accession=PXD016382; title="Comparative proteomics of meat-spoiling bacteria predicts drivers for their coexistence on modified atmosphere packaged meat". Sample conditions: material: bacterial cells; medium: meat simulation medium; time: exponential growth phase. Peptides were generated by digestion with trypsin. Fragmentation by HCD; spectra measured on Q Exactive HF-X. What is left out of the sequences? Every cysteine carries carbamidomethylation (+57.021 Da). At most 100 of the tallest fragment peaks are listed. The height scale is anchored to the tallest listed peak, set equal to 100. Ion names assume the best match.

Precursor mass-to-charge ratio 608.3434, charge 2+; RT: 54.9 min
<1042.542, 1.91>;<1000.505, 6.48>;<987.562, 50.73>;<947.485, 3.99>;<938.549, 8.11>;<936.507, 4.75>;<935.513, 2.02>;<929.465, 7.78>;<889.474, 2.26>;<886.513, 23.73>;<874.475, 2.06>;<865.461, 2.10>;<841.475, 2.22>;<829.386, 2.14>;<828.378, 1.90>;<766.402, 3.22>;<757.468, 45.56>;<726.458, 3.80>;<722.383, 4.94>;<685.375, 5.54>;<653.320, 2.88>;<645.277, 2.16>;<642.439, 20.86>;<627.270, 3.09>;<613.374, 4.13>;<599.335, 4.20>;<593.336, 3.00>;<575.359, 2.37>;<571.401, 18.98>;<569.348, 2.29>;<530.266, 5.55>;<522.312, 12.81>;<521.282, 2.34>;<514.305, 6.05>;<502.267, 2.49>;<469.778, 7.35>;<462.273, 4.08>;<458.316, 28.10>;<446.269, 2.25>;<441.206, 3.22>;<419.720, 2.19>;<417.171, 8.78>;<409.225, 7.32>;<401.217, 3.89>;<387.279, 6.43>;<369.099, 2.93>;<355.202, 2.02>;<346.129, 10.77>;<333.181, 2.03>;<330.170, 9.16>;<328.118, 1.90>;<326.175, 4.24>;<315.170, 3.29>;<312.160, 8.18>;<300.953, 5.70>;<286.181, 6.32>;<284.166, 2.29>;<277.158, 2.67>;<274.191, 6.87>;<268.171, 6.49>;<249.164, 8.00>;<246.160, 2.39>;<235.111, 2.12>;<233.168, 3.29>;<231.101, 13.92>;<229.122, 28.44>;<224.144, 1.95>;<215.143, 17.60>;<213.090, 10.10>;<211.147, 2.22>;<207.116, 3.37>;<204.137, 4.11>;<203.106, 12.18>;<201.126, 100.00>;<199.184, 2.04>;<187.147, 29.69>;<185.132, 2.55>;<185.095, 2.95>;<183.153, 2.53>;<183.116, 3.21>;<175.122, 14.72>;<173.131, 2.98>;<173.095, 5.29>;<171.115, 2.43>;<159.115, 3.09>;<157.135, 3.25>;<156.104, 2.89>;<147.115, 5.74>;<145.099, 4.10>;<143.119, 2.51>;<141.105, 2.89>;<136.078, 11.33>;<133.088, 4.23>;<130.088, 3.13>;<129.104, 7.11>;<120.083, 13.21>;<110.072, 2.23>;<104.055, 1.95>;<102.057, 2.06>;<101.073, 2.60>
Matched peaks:
y(1) +R: 175.122
y(2) +V: 274.191
y(3) +I: 387.279
y(4) +A: 458.316
y(5) +I: 571.401
y(6) +A: 642.439
y(7) +D: 757.468
y(8) +E: 886.513
y(9) +T: 987.562
b(2) +DI: 229.122
b(3) +T: 330.170
b(6) +EDA: 645.277
b(3)-H2O: 312.160
b(4)-H2O: 441.206
b(6)-H2O: 627.270
a(2): 201.126
precursor-H2O++: 599.335
internal-AI-CO: 157.135
internal-AI: 185.132
internal-IT-CO: 187.147
internal-TE-CO: 203.106
internal-TE-H2O: 213.090
internal-IT: 215.143
internal-TE: 231.101
internal-TED-H2O: 328.118
internal-TED: 346.129
internal-TEDA: 417.171
Imm-E: 102.057
Top hit: DITEDAIAIVR 99%
Modifications: none
Calculated monoisotopic mass: 1214.6507 Da
Error: +17.7 ppm
Explained intensity: 63%
Bonds covered: 9 of 10
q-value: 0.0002
Order not fixed by the main ion series: D1-I2